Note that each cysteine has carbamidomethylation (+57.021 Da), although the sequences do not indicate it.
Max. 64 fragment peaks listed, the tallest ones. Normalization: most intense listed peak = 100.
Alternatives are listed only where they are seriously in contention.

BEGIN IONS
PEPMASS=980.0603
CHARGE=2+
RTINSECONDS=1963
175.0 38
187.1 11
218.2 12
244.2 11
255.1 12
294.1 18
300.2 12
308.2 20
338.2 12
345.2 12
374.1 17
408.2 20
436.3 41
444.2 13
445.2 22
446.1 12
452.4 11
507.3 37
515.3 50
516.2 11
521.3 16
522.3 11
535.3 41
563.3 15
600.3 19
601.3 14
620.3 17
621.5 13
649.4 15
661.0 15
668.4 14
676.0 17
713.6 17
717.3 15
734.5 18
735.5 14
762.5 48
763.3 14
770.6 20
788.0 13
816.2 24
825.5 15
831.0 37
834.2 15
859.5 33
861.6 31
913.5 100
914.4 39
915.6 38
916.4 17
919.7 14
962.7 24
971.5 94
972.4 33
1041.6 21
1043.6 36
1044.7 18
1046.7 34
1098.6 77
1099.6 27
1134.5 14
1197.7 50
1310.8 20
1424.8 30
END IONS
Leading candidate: KLGHVNLVGKPGEDVAAVR (confident, 99%)
Modified residues: none | Molecular formula: C86H147N27O25 | Calculated mass: 1958.1061 Da | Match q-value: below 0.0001 | Source protein: N5-carboxyaminoimidazole ribonucleotide synthase (purK, I7FHE6) | Position in protein: 366-384 | Species: Mycolicibacterium smegmatis | Order taken from the database: K1-L2, P11-D14, V15-A16, A17-V18
Ions assigned: y1 (175.0), y3 (345.2), a4 (408.2), b4 (436.3), y5 (515.3), y5 isotope (516.2), y10++ (521.3), b5 (535.3), b6 (649.4), a7 (734.5), b7 or y15++ (762.5), y16++ (831.0), y17++ (859.5), b8 (861.6), y9 (913.5), y9 isotope (914.4), prec-H2O++ (971.5), y10 (1041.6), b10 (1046.7), y11 (1098.6), y11 isotope (1099.6), y12 (1197.7), y13 (1310.8), y14 (1424.8)

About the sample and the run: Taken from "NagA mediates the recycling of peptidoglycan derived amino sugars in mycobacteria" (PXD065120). In terms of species, the sample is from Mycolicibacterium smegmatis. Sample details: material: whole cells; medium: Middlebrook 7H9; time: mid-exponential phase (OD600 0.8); genotype: nagA deletion mutant. Peptides were generated by digestion with trypsin. What were the spectra measured on? Orbitrap Fusion. MS2 resolution: low (0.5 m/z tolerance).